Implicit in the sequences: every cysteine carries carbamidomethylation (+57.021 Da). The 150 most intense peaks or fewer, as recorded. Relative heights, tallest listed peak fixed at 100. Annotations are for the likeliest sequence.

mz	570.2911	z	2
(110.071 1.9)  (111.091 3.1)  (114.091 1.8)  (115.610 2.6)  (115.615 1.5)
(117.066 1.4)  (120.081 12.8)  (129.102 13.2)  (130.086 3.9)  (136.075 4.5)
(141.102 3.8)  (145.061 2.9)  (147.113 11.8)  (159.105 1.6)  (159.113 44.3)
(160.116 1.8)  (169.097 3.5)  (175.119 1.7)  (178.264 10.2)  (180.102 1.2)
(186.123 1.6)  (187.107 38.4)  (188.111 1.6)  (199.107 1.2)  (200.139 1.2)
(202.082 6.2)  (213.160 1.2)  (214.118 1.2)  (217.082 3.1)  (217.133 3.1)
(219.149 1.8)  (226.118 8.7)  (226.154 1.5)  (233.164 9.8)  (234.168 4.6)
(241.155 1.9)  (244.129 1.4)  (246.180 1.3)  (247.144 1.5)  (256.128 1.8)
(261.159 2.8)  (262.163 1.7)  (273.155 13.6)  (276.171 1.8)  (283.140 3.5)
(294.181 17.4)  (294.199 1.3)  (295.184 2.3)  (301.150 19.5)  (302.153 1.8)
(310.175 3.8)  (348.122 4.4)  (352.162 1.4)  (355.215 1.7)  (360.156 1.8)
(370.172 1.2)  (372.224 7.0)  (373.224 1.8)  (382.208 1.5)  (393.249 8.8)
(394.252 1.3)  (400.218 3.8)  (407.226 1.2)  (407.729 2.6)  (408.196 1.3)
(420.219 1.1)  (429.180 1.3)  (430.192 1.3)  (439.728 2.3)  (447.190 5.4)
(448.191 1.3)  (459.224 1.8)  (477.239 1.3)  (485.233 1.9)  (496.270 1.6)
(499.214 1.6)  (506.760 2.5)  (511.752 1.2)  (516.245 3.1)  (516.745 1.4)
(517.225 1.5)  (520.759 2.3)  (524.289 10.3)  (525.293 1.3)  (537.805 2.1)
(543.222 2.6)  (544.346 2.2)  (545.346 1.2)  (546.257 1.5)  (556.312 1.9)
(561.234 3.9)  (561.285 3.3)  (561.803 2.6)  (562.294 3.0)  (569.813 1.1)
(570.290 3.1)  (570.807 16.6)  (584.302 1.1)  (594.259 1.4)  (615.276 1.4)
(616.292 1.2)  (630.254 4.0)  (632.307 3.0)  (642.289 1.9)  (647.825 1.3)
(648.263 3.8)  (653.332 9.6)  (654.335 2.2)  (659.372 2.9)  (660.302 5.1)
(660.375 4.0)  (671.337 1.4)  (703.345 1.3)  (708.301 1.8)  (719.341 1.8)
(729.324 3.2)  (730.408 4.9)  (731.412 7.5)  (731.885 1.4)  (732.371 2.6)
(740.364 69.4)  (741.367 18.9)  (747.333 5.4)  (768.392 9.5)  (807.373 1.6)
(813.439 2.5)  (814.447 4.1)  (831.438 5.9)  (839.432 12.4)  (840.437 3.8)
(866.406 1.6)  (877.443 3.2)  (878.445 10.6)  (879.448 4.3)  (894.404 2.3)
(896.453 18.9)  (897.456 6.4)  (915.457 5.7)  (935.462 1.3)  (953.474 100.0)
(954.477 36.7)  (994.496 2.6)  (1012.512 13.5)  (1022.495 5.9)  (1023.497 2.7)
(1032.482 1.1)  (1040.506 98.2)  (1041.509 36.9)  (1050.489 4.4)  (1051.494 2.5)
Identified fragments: 147.113 [y1], 294.181 [y2], 393.249 [y3], 524.289 [y4], 653.332 [y5], 740.364 [y6], 839.432 [y7], 420.219 [y7(2+)], 896.453 [y8], 953.474 [y9], 477.239 [y9(2+)], 1040.506 [y10], 520.759 [y10(2+)], 187.107 [b2], 244.129 [b3], 301.150 [b4], 400.218 [b5], 616.292 [b7], 747.333 [b8], 129.102 [y1-18], 130.086 [y1-17], 276.171 [y2-18], 878.445 [y8-18], 439.728 [y8-18(2+)], 935.462 [y9-18], 1022.495 [y10-18], 511.752 [y10-18(2+)], 169.097 [b2-18], 226.118 [b3-18], 283.140 [b4-18], 382.208 [b5-18], 729.324 [b8-18], 159.113 [a2], 273.155 [a4], 372.224 [a5], 719.341 [a8], 561.285 [precursor-18(2+)], 570.290 [precursor(2+)], 117.066 [internal-SG-28], 145.061 [internal-SG], 202.082 [internal-SGG], 214.118 [internal-GGV], 217.082 [internal-SE], 219.149 [internal-VF-28], 247.144 [internal-VF], 348.122 [internal-SEM], 360.156 [internal-EMV], 447.190 [internal-VSEM], 120.081 [immonium F], 160.116 [a2 M+1], 188.111 [b2 M+1], 295.184 [y2 M+1], 302.153 [b4 M+1], 394.252 [y3 M+1], 448.191 [internal-VSEM M+1], 525.293 [y4 M+1], 654.335 [y5 M+1], 741.367 [y6 M+1], 840.437 [y7 M+1], 879.448 [y8-18 M+1], 897.456 [y8 M+1], 954.477 [y9 M+1], 1023.497 [y10-18 M+1], 1041.509 [y10 M+1]
What it could be:
1. VSGGVSEMVFK 99%
Chemical formula: C50H82N12O16S
Monoisotopic mass: 1138.5692 Da
Precursor error: -1.4 ppm
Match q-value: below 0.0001
Source protein: Receptor-type tyrosine-protein phosphatase zeta (PTPRZ1, A0A096MQ68)
Residues: 112-122
Order taken from the database: none
Probable co-eluting peptide: KPFPDFVYK (2+, m/z 570.81): 226.154 [b2], 310.175 [y2], 373.224 [b3], 556.312 [y4], 671.337 [y5], 732.371 [b6], 768.392 [y6], 831.438 [b7], 915.457 [y7], 994.496 [b8], 1012.512 [y8]

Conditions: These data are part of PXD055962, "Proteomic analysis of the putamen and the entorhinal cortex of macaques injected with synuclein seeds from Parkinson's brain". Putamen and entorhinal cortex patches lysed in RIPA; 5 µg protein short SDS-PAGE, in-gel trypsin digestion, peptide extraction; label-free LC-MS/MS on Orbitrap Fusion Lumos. Sample conditions: organism: Papio (baboon). Digestion enzyme: trypsin. Recorded with HCD fragmentation (instrument: Orbitrap Fusion Lumos).